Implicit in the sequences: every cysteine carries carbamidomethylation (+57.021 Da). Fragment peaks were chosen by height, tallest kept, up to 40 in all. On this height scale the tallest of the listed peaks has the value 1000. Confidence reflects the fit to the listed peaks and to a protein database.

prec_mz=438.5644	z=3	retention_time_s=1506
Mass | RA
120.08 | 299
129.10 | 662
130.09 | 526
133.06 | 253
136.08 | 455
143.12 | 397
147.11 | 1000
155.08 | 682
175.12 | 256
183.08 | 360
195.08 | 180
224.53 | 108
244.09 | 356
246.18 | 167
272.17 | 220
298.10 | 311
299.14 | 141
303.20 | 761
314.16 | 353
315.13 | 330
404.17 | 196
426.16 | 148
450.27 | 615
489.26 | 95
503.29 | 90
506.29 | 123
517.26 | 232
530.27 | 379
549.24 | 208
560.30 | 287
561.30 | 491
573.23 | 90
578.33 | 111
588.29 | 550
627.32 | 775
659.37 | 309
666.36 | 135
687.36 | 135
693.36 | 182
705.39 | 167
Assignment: RSCLAVPGSNPR (very strong)
Molecular formula: C53H92N20O17S
Calculated monoisotopic mass: 1312.6670 Da
Share of listed intensity explained: 29%
Taxon: Streptomyces peucetius
Observed mass: 1312.671 Da
Residues whose order the peaks leave open: R1-C3, G8-N10
Assigned peaks: 175.12 y1, 272.17 y2, 314.16 y6(2+), 404.17 b3, 489.26 a4, 517.26 b4, 530.27 y5, 560.30 a5, 588.29 b5, 627.32 y6, 659.37 a6, 687.36 b6

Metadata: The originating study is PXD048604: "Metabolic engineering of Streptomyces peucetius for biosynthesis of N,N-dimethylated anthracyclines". Taxon: Streptomyces peucetius subsp. caesius. Enzyme used for proteolysis: trypsin. Instrument used: Q Exactive HF. Fragmentation used: HCD.